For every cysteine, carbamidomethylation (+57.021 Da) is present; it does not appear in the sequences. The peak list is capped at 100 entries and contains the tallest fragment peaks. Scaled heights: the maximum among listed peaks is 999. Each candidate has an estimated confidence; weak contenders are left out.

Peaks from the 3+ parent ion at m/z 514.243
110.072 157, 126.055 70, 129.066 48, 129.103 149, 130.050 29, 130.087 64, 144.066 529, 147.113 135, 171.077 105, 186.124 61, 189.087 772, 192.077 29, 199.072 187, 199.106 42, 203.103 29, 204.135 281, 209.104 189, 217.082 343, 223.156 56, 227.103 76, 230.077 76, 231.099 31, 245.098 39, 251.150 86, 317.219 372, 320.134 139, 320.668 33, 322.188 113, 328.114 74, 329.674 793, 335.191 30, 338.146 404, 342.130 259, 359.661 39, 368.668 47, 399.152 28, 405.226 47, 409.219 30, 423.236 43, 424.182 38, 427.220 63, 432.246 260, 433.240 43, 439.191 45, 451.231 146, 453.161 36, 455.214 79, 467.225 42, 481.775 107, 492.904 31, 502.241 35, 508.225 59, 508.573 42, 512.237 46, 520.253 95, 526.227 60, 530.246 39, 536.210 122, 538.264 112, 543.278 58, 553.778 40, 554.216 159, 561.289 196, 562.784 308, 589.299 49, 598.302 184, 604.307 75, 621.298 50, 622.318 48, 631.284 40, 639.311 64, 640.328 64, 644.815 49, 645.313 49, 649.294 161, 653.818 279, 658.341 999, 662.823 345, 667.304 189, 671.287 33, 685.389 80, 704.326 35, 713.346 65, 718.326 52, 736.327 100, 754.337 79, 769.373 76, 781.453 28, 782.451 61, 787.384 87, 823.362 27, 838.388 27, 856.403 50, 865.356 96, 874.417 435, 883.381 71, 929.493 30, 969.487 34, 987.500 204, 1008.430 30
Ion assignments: 110.072 -> H immonium | 129.103 -> y1-H2O | 130.087 -> y1-NH3 | 147.113 -> y1 | 186.124 -> y2-H2O | 189.087 -> a2 | 199.072 -> b2-H2O | 199.106 -> int(EP-CO) | 203.103 -> int(TE-CO) | 204.135 -> y2 | 209.104 -> int(AH) | 217.082 -> b2 | 223.156 -> int(HI-CO) | 227.103 -> int(EP) | 231.099 -> int(TE) | 251.150 -> int(HI) | 317.219 -> y3 | 320.134 -> int(EAH-H2O) | 320.668 -> y6-H2O^2 | 322.188 -> int(AHI) | 328.114 -> b3-H2O | 329.674 -> y6^2 | 338.146 -> int(EAH) | 342.130 -> int(PED) | 368.668 -> b7-H2O^2 | 399.152 -> b4-H2O | 409.219 -> int(AHIS) | 427.220 -> int(ISEP) | 432.246 -> y4 | 439.191 -> int(TEAH) | 451.231 -> int(EAHI) | 455.214 -> int(PEDL) | 467.225 -> int(HISE) | 508.573 -> prec-NH3^3 | 512.237 -> int(PEDLG) | 526.227 -> a5 | 536.210 -> b5-H2O | 543.278 -> y5-H2O | 553.778 -> y10-H2O^2 | 554.216 -> b5 | 561.289 -> y5 | 562.784 -> y10^2 | 589.299 -> y11-H2O^2 | 598.302 -> y11^2 | 639.311 -> a6 | 640.328 -> y6-H2O | 649.294 -> b6-H2O | 653.818 -> y12-H2O^2 | 658.341 -> y6 | 662.823 -> y12^2 | 667.304 -> b6 | 713.346 -> y13^2 | 736.327 -> b7-H2O | 754.337 -> b7 | 769.373 -> y7-H2O | 787.384 -> y7 | 856.403 -> y8-H2O | 874.417 -> y8 | 883.381 -> b8 | 969.487 -> y9-H2O | 987.500 -> y9
Matches:
- DTEAHISEPEDLGK (0.99)
Modifications: none; Calculated monoisotopic mass: 1539.7053 Da; Explained intensity: 80%; Order not fixed by the main ion series: none

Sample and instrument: Recorded for this sample: run type: standard. Fragmentation technique: HCD. No biological sample was used; the peptides were synthesised.